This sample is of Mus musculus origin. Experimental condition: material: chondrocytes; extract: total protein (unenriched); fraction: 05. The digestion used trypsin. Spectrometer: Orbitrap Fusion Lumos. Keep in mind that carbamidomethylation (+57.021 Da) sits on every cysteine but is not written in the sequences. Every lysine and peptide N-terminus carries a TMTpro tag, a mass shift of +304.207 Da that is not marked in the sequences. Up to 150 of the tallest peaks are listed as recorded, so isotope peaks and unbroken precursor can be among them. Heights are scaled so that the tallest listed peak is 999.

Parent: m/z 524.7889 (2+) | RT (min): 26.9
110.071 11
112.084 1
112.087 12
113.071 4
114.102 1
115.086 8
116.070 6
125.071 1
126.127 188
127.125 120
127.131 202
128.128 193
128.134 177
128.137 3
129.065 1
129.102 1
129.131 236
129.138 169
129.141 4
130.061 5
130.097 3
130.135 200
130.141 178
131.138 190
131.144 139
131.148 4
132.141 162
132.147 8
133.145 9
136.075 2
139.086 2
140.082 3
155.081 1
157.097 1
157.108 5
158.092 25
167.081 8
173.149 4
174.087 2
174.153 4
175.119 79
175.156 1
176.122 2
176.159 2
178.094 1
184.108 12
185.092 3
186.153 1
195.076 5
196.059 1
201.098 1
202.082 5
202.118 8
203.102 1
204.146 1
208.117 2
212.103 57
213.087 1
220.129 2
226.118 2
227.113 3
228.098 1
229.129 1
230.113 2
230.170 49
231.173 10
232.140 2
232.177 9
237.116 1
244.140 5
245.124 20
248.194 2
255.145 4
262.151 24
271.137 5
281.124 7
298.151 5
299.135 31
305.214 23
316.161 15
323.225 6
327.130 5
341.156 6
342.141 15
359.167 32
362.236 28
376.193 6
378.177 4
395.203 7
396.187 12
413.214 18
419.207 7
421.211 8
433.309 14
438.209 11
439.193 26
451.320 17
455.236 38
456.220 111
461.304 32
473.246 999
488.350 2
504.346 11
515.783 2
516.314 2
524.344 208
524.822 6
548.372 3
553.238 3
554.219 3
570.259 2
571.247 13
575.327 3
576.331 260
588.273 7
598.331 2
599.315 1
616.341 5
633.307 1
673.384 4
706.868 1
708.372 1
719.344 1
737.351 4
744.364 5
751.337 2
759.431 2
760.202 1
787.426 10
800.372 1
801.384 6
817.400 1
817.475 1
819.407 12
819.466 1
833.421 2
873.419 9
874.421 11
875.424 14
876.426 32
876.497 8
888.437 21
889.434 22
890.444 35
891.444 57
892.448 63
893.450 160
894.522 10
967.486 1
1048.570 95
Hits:
1) GVDPNSR, secure, 99%
Molecular formula: C37[13C]7H74N12[15N]2O15 | Precursor mass error: -0.1 ppm | Source protein: Jupiter microtubule associated homolog 1 (Jpt1, P97825) | Location: 9-15 | Precursor neutral mass: 1047.563 Da
Labelled peaks: 112.09 Imm-R-NH3, 126.13 reporter ion, 127.13 reporter ion, 127.13 reporter ion, 128.13 reporter ion, 128.13 reporter ion, 128.14 reporter ion, 129.13 reporter ion, 129.14 reporter ion, 129.14 reporter ion, 130.14 reporter ion, 130.14 reporter ion, 131.14 reporter ion, 131.14 reporter ion, 131.15 reporter ion, 132.14 reporter ion, 132.15 reporter ion, 133.15 reporter ion, 157.11 y1-H2O, 158.09 y1-NH3, 174.09 int NS-CO, 175.12 y1, 176.12 y1 iso1, 184.11 int PN-CO, 185.09 int DP-CO, 202.08 int NS, 212.10 int PN, 213.09 int DP, 244.14 y2-H2O, 245.12 y2-NH3, 262.15 y2, 281.12 int PNS-H2O, 299.14 int PNS, 305.21 intact tag, 327.13 int DPN, 359.17 y3-NH3, 362.24 b1, 376.19 y3, 433.31 a2, 455.24 y4-H2O, 456.22 y4-NH3, 461.30 b2, 473.25 y4, 515.78 p-H2O++, 570.26 y5-H2O, 571.25 y5-NH3, 576.33 b3, 588.27 y5, 673.38 b4, 759.43 a5, 787.43 b5, 1048.57 p